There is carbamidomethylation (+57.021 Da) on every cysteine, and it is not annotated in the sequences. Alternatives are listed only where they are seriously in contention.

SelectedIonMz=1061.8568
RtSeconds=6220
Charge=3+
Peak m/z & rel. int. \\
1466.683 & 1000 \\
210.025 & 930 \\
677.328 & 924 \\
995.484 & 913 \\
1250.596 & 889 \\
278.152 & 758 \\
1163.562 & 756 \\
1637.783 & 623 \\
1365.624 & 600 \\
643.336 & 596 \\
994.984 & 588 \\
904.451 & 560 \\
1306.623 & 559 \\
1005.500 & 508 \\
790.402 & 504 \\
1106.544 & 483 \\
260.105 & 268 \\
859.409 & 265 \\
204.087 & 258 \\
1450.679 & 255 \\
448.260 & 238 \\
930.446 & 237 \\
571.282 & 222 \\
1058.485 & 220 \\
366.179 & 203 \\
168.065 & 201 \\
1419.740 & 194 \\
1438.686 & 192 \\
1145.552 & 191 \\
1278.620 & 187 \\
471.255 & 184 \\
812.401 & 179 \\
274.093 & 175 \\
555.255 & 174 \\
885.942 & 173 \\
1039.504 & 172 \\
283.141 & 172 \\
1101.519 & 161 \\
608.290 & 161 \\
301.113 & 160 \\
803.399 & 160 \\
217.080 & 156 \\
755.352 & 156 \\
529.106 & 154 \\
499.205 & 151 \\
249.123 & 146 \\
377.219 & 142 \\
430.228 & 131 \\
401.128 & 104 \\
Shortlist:
  ATKENVSEAQTFIQGITDSGTTNINDAVMK 0.99
Formula: C133H219N37O51S
Error: +2.6 ppm
Explained intensity: 61%
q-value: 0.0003
Protein match: Inter-alpha-trypsin inhibitor heavy chain H3 (LOC106582936, A0A1S3P3C8)
Protein's organism: Salmo salar
Precursor neutral mass: 3182.549 Da
Order taken from the database: A1-E4, N5-V6, S7-E8, Q10-F12, I13-I16, N25-D26, M29-K30
Assignments: 217.080 [internal-SE]; 249.123 [internal-TF]; 278.152 [y2]; 301.113 [internal-NDA]; 377.219 [y3]; 430.228 [b4]; 448.260 [y4]; 471.255 [internal-KENV]; 571.282 [b11-H2O^2+]; 643.336 [b6]; 677.328 [y6]; 790.402 [y7]; 859.409 [b8]; 904.451 [y8]; 930.446 [b9]; 1005.500 [y9]; 1039.504 [b20^2+]; 1106.544 [y10]; 1145.552 [y11-H2O]; 1163.562 [y11]; 1250.596 [y12]; 1278.620 [a12]; 1306.623 [b12]; 1365.624 [y13]; 1466.683 [y14]

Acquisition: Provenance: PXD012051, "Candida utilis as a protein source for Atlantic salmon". This sample is of Salmo salar origin. Conditions of this sample: material: blood plasma. Proteolysis: trypsin. Note that the instrument was Q Exactive.